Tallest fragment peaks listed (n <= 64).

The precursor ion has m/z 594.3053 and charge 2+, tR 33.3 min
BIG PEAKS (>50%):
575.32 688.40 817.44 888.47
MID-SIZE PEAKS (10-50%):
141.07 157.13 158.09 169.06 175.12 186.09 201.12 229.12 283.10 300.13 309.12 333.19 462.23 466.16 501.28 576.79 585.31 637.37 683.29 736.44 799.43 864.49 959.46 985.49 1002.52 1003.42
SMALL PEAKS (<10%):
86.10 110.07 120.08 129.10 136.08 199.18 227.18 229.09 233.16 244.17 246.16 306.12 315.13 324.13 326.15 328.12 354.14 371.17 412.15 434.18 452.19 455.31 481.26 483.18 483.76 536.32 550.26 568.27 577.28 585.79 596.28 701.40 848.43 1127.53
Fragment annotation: 175.12 is y1 +R | 246.16 is y2 +A | 333.19 is y3 +S | 462.23 is y4 +E | 575.32 is y5 +L | 688.40 is y6 +L | 817.44 is y7 +E | 888.47 is y8 +A | 1002.52 is y9 +N | 186.09 is b2 +AN | 300.13 is b3 +N | 371.17 is b4 +A | 799.43 is y7-H2O | 985.49 is y9-NH3 | 169.06 is b2-NH3 | 283.10 is b3-NH3 | 354.14 is b4-NH3 | 483.18 is b5-NH3 | 158.09 is a2 | 585.79 is prec-NH3++ | 199.18 is LL-CO internal | 227.18 is LL internal | 229.09 is NN internal | 315.13 is NAE internal | 86.10 is immonium L/I
ID: ANNAELLESAR, firm, 99%
Chemical formula: C48H82N16O19
Calculated monoisotopic mass: 1186.5942 Da
Error: +1.5 ppm
Matched intensity: 63%
Backbone bonds with an ion: 9 of 10
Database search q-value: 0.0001
Source protein: ABC transporter B family member 29, chloroplastic (KIW84_062233, A0A9D4W4J0)
Protein's organism: Pisum sativum
Neutral mass: 1186.596 Da
Stretches of unproven order: A1-N2
Probable second peptide in the scan: EGHQVTLFTR, charge 2, m/z 594.31; its peaks: 324.13 is b3 | 452.19 is b4 | 536.32 is y4 | 637.37 is y5 | 736.44 is y6 | 864.49 is y7

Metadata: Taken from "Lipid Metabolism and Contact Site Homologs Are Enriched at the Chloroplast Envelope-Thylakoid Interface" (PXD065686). The material is from Lathyrus oleraceus. Recorded for this sample: material: chloroplast membrane fraction; extract: sucrose gradient membrane fraction, in-gel tryptic digest. Enzyme used for proteolysis: trypsin. Instrument = Orbitrap Eclipse.